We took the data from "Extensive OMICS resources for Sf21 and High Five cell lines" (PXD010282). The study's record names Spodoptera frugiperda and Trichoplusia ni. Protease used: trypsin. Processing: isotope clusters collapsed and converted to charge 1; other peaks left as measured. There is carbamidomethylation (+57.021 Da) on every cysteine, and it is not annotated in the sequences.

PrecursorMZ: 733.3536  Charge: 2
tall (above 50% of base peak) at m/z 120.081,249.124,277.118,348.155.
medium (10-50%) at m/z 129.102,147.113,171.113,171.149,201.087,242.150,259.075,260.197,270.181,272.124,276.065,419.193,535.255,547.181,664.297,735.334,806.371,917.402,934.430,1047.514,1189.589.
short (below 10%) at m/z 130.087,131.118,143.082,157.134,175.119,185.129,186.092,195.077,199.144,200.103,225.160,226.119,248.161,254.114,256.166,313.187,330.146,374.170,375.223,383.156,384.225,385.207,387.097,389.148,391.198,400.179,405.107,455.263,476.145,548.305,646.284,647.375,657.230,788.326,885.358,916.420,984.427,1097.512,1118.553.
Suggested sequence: FEAALQAAECDIK
Confidence: 99%
Other candidates: n/a
Modified residues: only the fixed ones
Chemical formula: C63H100N16O22S
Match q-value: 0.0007
From protein: Protein sly1 homolog (LOC118282112, A0A2H1W8W1)
Organism: Spodoptera frugiperda
Residues the ladder does not order: F1-E2
Labelled peaks: 120.081 -> F immonium | 129.102 -> y_1-H2O | 130.087 -> y_1-NH3 | 143.082 -> AA internal | 147.113 -> y_1 | 157.134 -> AL-CO internal | 185.129 -> AL internal | 200.103 -> QA internal | 201.087 -> EA internal | 242.150 -> LQ internal | 249.124 -> a_2 | 254.114 -> EAA-H2O internal | 256.166 -> AAL internal | 260.197 -> y_2 | 272.124 -> EAA internal | 276.065 -> CD internal | 277.118 -> b_2 | 313.187 -> ALQ internal | 330.146 -> b_3-H2O | 348.155 -> b_3 | 375.223 -> y_3 | 384.225 -> AALQ internal | 385.207 -> EAAL internal | 387.097 -> ECD-H2O internal | 389.148 -> CDI internal | 391.198 -> a_4 | 405.107 -> ECD internal | 419.193 -> b_4 | 476.145 -> AECD internal | 535.255 -> y_4 | 646.284 -> y_5-H2O | 664.297 -> y_5 | 735.334 -> y_6 | 806.371 -> y_7 | 916.420 -> y_8-H2O | 917.402 -> y_8-NH3 | 934.430 -> y_8 | 1047.514 -> y_9 | 1118.553 -> y_10 | 1189.589 -> y_11